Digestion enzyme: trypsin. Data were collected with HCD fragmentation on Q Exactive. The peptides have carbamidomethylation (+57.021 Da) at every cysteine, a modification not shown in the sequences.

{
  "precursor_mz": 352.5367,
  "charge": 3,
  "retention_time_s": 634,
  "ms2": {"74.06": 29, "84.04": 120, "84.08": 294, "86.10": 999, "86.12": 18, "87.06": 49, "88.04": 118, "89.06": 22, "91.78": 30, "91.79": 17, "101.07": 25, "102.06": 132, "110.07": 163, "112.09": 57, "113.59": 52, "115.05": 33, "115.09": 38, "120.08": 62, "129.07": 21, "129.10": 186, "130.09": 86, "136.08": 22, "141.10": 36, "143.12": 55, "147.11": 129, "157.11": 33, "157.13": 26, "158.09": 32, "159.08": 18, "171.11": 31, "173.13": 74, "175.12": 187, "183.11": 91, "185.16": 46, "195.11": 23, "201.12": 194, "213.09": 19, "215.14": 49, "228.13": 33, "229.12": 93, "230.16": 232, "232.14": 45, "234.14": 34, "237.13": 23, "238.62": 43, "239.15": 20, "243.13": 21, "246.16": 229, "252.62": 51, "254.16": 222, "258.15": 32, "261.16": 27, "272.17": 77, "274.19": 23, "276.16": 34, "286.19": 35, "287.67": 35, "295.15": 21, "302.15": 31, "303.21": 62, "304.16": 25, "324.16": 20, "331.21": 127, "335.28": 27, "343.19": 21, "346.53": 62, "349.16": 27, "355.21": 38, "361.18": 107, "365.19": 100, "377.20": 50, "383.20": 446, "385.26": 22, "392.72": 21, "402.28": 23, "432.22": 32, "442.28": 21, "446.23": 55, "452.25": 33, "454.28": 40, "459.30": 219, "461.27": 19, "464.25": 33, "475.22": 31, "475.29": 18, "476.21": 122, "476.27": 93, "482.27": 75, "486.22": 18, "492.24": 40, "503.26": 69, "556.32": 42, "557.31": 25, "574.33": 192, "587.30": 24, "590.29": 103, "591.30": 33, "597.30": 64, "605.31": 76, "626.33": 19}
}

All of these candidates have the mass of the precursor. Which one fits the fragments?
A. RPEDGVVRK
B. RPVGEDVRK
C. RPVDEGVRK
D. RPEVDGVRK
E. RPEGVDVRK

Selected: D, RPEVDGVRK.

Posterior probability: 99%
Interpreted peaks:
mz,ion
74.06,y(1)²⁺
84.04,imm E-H2O
84.08,imm K-NH3
88.04,imm D
102.06,imm E
112.09,imm R-NH3
129.10,y(1)-H2O
130.09,y(1)-NH3
147.11,y(1)
230.16,y(4)²⁺
237.13,b(2)-NH3
254.16,b(2)
286.19,y(2)-NH3
287.67,y(5)²⁺
303.21,y(2)
346.53,precursor-H2O³⁺
355.21,a(3)
365.19,b(3)-H2O
377.20,b(7)²⁺
383.20,b(3)
385.26,y(3)-NH3
392.72,y(7)-H2O²⁺
402.28,y(3)
442.28,y(4)-NH3
454.28,a(4)
459.30,y(4)
482.27,b(4)
556.32,y(5)-H2O
574.33,y(5)
597.30,b(5)